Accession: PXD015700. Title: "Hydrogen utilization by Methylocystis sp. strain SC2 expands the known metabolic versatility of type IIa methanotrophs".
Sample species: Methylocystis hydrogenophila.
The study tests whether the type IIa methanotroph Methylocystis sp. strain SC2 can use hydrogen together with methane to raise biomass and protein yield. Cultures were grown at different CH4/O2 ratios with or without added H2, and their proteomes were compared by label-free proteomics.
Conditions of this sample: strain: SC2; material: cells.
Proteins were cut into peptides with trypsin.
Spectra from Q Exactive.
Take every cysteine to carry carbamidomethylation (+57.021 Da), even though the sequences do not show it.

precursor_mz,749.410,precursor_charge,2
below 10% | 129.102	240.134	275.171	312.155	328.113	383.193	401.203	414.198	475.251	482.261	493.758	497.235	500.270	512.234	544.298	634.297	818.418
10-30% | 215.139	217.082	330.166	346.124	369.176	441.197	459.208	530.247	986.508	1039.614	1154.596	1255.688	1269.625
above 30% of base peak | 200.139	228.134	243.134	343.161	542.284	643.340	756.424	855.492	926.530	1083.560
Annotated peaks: 129.102 y1-H2O | 215.139 a2 | 217.082 int ES | 240.134 int PAA | 243.134 b2 | 275.171 y2 | 312.155 b3-H2O | 328.113 int ESE-H2O | 330.166 b3 | 346.124 int ESE | 369.176 int PAAE | 401.203 int SEIA | 441.197 b4-H2O | 459.208 b4 | 475.251 y4 | 497.235 int PAAEQ | 756.424 y7 | 926.530 y9 | 1039.614 y10 | 1255.688 y12
Top hit: IESEIAVLPAAEQK
Match confidence: 99%
Formula: C66H112N16O23; Calculated mass: 1496.8086 Da; Intensity explained: 42%; Backbone bonds with an ion: 7 of 13; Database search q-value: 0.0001; Source protein: Ribosome-binding ATPase YchF (ychF, A0A3G8M292); Protein positions: 242-255; Observed mass: 1496.805 Da; Stretches of unproven order: I1-E2, A6-V7, L8-A10, A11-E12, Q13-K14